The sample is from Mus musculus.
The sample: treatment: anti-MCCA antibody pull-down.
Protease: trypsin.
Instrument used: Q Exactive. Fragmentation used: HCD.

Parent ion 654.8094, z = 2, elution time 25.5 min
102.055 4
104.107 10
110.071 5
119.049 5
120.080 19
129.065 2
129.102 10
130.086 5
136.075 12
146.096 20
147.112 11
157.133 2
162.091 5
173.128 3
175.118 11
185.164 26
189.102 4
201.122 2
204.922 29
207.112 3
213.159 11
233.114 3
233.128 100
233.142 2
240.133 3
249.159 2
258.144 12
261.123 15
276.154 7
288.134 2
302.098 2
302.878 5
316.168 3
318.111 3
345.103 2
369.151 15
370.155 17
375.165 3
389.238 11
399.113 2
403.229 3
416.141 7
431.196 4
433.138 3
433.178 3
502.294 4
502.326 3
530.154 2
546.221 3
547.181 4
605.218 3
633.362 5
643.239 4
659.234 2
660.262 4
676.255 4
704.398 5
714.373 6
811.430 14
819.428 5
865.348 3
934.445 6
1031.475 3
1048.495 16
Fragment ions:
mz,ion
102.055,Imm-E
120.080,Imm-F
129.102,y1-H2O+
130.086,y1-NH3+
147.112,y1+
233.128,a2+
258.144,y2-H2O+
261.123,b2+
276.154,y2+
302.098,int. DDA
316.168,int. AML
318.111,int. DAM
345.103,int. NDD
375.165,b3+
389.238,y3+
416.141,int. NDDA
431.196,int. DAML
433.138,int. DDAM
502.326,y4+
605.218,b5+
633.362,y5+
659.234,b6-NH3+
676.255,b6+
704.398,y6+
819.428,y7+
934.445,y8+
1031.475,y9-NH3+
1048.495,y9+
Suggested sequence: [Delta:H(2)C(2)]-SFNDDAMLIEK - 0.75